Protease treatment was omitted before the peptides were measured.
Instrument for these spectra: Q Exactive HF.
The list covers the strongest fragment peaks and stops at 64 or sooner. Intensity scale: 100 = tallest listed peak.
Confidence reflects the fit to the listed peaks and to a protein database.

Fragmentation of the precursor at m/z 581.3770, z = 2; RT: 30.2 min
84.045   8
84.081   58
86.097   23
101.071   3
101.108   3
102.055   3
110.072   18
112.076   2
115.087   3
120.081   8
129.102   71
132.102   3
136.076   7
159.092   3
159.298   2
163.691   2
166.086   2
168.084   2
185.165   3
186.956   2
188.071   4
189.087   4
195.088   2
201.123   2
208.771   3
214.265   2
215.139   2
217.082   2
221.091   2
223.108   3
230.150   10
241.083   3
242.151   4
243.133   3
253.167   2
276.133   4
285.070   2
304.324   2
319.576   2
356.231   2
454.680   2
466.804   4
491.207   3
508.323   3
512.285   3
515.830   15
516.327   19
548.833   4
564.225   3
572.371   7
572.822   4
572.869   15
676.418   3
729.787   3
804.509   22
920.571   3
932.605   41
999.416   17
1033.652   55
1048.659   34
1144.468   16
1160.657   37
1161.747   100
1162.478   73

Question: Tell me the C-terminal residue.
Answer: It is leucine or isoleucine (L/I).

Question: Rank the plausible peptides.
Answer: {"KTKKRIFQI": "99%"}

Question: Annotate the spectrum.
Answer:
- 1161.747: parent
- 84.081: Imm-K-NH3
- 1033.652: y8
- 932.605: y7
- 86.097: Imm-L/I
- 804.509: y6
- 516.327: b8 2+ iso1
- 572.869: parent-NH3 2+
- 515.830: b8 2+
- 230.150: b2
- 120.081: Imm-F
- 84.045: Imm-Q-NH3
- 572.371: parent-H2O 2+
- 242.151: y2-H2O
- 466.804: y7 2+
- 676.418: y5
- 243.133: y2-NH3
- 101.071: Imm-Q
- 132.102: y1
- 101.108: a1
- 508.323: y8-H2O 2+

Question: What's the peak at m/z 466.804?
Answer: The m/z 466.804 peak is y7 2+, meaning the last 7 residues (KKRIFQI), charge 2+.

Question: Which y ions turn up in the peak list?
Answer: y1, y5, y6, y7 and y8.

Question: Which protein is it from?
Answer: 26S proteasome regulatory subunit 4 (PSMC1, P62191), residues 359 to 367.